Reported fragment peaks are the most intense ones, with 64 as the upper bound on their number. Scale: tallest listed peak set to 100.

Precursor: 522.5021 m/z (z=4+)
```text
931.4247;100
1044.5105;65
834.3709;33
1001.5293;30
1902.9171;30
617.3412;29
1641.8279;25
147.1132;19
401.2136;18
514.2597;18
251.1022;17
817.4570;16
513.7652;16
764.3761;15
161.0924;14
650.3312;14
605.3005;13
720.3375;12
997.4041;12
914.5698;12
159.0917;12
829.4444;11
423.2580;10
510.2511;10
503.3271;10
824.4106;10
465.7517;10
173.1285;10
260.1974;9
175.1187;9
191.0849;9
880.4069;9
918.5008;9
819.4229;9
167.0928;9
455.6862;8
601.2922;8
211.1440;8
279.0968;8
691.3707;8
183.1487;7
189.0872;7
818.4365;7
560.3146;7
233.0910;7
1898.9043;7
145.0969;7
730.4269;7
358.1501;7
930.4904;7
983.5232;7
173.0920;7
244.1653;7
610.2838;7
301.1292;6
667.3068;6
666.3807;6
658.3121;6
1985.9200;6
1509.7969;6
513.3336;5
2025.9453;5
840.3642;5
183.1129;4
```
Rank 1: TSDYHVHEEATSLGHYIK, probability 0.99
PTMs: none
Calculated mass: 2085.9756 Da
Mass error: +1.8 ppm
Intensity explained: 17%
Cleavages seen: 11 of 17
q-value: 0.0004
From protein: Glucosidase II subunit alpha (NEMVEDRAFT_v1g238696, A7RJ81)
Location: 415-432
Fragment matches:
y_5: 617.34
y_1: 147.11
y_7: 817.46
a_2: 161.09
y_3: 423.26
y_2: 260.20
y_8: 918.50
b_2: 189.09
y_4: 560.31
y_16: 1898.90
y_6: 730.43
y_17: 1985.92
b_7: 840.36

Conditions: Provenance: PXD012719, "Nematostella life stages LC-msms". Sample from Nematostella vectensis. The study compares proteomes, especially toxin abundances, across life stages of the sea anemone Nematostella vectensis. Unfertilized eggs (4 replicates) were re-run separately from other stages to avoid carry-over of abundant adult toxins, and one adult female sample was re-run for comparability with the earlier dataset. Proteolytic enzyme: trypsin. Instrument for these spectra: Q Exactive. Fragments with a clear isotope pattern were recalculated as singly charged ions.